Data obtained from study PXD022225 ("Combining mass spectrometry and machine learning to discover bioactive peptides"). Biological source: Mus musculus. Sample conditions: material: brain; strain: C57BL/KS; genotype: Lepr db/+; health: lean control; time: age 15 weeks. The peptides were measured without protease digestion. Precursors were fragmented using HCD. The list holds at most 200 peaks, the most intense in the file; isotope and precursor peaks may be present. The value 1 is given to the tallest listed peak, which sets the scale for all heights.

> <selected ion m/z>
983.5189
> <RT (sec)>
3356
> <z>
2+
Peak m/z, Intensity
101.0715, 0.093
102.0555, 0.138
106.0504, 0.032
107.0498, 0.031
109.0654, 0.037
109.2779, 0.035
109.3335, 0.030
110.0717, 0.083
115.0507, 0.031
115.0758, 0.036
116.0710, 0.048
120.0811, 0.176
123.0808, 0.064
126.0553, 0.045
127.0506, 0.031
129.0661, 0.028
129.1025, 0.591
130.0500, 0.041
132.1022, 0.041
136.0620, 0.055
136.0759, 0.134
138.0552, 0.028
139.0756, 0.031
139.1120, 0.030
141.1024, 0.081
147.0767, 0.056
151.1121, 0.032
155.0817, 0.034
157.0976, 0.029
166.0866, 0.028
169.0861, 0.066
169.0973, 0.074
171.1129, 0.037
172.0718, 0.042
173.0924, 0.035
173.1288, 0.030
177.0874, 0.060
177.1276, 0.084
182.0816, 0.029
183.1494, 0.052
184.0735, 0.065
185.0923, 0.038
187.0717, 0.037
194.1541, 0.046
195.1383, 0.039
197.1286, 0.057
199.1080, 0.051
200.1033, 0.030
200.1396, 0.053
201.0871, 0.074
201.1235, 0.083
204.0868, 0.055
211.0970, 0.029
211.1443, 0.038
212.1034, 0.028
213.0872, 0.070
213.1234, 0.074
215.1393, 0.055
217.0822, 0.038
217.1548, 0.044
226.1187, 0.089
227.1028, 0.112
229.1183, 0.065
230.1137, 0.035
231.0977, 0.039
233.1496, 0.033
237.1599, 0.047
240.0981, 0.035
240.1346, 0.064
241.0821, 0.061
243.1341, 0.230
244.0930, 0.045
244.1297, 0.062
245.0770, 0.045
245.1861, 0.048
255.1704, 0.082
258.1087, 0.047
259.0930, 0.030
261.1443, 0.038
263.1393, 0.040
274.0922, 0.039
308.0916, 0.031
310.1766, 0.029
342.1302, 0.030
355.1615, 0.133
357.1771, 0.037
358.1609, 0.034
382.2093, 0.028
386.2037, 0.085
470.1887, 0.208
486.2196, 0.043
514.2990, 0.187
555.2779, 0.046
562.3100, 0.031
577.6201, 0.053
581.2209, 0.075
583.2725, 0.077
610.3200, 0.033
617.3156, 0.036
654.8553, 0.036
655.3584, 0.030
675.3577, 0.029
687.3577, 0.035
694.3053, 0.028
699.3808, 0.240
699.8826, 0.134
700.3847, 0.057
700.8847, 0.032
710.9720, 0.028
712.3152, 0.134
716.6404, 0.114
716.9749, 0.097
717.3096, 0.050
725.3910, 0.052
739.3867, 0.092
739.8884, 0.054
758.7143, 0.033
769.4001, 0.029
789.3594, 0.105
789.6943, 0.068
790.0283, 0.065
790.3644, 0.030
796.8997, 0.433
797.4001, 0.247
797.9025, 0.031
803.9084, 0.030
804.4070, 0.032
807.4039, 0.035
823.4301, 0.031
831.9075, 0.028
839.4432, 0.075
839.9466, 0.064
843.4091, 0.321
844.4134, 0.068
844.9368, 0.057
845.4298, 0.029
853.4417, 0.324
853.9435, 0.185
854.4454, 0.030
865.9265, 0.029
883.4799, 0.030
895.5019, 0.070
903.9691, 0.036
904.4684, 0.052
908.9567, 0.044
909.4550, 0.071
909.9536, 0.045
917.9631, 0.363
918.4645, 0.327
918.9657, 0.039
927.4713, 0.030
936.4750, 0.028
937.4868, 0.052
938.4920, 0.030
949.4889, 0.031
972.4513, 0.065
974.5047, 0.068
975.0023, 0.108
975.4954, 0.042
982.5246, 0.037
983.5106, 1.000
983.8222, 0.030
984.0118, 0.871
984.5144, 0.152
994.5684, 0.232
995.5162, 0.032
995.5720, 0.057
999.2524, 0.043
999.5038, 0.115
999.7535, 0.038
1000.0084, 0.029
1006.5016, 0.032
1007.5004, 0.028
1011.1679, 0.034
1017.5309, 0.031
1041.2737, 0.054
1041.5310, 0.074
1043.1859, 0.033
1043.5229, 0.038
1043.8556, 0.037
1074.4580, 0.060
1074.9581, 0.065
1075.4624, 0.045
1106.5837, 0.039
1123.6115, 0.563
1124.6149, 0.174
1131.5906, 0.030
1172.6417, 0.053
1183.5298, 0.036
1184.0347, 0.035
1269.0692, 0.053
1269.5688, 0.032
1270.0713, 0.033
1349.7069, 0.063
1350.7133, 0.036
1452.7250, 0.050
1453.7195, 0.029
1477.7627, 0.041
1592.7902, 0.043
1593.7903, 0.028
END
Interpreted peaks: {"132.10": "y1+ +L", "261.14": "y2+ +E", "617.32": "y5+ +QDL", "843.41": "y7+ +PE", "972.45": "y8+ +E", "1452.73": "y13+", "200.14": "b2+ +KA", "386.20": "b4+ +GE", "514.30": "b5+ +K", "725.39": "b7+ +PN", "895.50": "b9+ +GL", "994.57": "b10+ +V", "1123.61": "b11+ +E", "562.31": "b11++", "1349.71": "b13+ +PE", "675.36": "b13++", "1477.76": "b14+ +Q", "739.39": "b14++", "1592.79": "b15+ +D", "796.90": "b15++", "853.44": "b16++ +L", "917.96": "b17++ +E", "243.13": "y2-H2O+", "240.13": "b3-NH3+", "1106.58": "b11-NH3+", "908.96": "b17-H2O++", "909.46": "b17-NH3++", "974.50": "precursor-H2O++", "975.00": "precursor-NH3++", "983.51": "precursor++", "240.10": "int AGE-H2O", "258.11": "int AGE", "355.16": "int PEQ", "357.18": "int QDL", "358.16": "int DLE", "382.21": "int PNGL", "470.19": "int PEQD", "486.22": "int EQDL", "583.27": "int PEQDL", "610.32": "int PNGLVE", "712.32": "int PEQDLE", "101.07": "Q immonium", "102.06": "E immonium", "739.89": "b14++ 13C", "797.40": "b15++ 13C", "797.90": "b15++ 13C2", "844.41": "y7+ 13C", "853.94": "b16++ 13C", "854.45": "b16++ 13C2", "909.95": "b17-NH3++ 13C", "918.46": "b17++ 13C", "918.97": "b17++ 13C2", "975.50": "precursor-NH3++ 13C", "984.01": "precursor++ 13C", "984.51": "precursor++ 13C2", "995.57": "b10+ 13C", "1124.61": "b11+ 13C", "1350.71": "b13+ 13C", "1453.72": "y13+ 13C", "1593.79": "b15+ 13C"}
Candidate: KAGEKPNGLVEPEQDLEL
How sure: almost certain
Molecular formula: C85H140N22O31 | Theoretical neutral mass: 1965.0055 Da | Error: +9.0 ppm | Intensity explained: 52% | Protein: Secretogranin-2 (Scg2, Q03517) | Residues: 372-389 | Species: Mus musculus | Order taken from the database: K1-A2, G3-E4, P6-N7, G8-L9, P12-E13